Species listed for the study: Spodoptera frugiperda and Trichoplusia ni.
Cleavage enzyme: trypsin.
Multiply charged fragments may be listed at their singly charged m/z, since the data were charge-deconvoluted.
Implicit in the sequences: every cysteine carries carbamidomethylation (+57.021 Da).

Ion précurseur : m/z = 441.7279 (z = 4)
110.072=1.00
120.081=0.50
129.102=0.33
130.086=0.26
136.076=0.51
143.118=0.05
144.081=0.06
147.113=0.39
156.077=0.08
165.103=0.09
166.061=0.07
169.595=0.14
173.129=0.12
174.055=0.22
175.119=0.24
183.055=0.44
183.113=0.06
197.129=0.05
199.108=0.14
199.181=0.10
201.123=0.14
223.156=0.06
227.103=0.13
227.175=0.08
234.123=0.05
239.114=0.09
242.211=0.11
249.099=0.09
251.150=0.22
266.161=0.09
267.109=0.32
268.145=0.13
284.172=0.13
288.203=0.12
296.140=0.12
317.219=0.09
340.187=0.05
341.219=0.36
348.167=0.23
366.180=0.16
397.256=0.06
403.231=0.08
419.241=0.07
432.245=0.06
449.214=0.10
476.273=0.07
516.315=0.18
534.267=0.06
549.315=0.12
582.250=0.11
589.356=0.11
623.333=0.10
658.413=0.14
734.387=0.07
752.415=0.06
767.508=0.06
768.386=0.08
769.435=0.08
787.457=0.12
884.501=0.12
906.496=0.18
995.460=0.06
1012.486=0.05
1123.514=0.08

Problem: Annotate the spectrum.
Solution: y1 147.113, y2 284.172, y3 397.256, y6 769.435, y7 906.496, b2 267.109, b3 366.180, b5 582.250, b8 995.460, b9 1123.514, y1-H2O 129.102, y1-NH3 130.086, y2-H2O 266.161, y6-NH3 752.415, b2-H2O 249.099, b3-H2O 348.167, b4-H2O 449.214, a2 239.114, imm. H 110.072, imm. Y 136.076

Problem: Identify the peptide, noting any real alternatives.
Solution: HEVTDYLHQMLLHK
Certainty: high